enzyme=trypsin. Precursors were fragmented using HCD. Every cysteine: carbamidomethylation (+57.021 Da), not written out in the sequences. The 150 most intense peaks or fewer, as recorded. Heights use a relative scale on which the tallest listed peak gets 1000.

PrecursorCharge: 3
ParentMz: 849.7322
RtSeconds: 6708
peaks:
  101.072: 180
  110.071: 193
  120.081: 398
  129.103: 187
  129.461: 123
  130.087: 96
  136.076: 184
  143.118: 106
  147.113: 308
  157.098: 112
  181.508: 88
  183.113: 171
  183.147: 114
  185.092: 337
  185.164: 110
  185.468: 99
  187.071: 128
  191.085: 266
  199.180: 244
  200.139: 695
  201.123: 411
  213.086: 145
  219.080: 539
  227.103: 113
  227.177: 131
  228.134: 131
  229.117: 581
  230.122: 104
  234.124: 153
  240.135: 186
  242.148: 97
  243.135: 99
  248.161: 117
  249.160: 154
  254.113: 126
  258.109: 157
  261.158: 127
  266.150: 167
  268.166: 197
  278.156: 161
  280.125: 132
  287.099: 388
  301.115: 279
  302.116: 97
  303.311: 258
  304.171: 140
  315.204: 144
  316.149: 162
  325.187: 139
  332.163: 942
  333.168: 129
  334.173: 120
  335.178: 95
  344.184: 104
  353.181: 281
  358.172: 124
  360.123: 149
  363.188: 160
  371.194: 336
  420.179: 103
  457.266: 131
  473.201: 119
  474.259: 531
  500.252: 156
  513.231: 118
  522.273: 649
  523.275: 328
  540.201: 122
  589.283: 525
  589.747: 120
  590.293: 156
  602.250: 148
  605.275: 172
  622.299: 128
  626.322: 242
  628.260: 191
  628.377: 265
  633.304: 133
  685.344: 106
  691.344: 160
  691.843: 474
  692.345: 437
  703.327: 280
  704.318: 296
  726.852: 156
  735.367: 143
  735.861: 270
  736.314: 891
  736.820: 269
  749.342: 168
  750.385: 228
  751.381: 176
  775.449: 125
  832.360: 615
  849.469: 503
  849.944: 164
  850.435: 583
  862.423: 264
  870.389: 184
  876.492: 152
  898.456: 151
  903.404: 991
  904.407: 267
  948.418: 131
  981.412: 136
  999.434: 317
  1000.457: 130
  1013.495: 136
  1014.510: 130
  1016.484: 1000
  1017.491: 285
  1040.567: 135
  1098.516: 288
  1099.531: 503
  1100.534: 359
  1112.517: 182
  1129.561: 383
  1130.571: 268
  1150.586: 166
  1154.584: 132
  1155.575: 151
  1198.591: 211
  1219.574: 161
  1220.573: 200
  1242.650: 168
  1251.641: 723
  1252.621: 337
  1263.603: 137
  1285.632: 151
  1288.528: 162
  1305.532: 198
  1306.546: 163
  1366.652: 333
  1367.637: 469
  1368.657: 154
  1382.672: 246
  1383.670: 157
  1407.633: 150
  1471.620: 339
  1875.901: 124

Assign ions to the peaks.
[(147.113, "y1"), (363.188, "y3"), (589.283, "y5"), (703.327, "y6"), (832.360, "y7"), (903.404, "y8"), (1016.484, "y9"), (1129.561, "y10"), (1242.650, "y11"), (750.385, "y13^2"), (287.099, "b3"), (1305.532, "b12"), (129.103, "y1-H2O"), (130.087, "y1-NH3"), (540.201, "b6-NH3"), (1288.528, "b12-NH3"), (353.181, "int EQI-H2O"), (371.194, "int EQI"), (101.072, "immonium Q"), (120.081, "immonium F"), (904.407, "y8 13C"), (1017.491, "y9 13C"), (1130.571, "y10 13C"), (1306.546, "b12 13C")]

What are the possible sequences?
DGNVGNFNETEQILLAENPESEK (0.99)

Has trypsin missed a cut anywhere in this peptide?
No.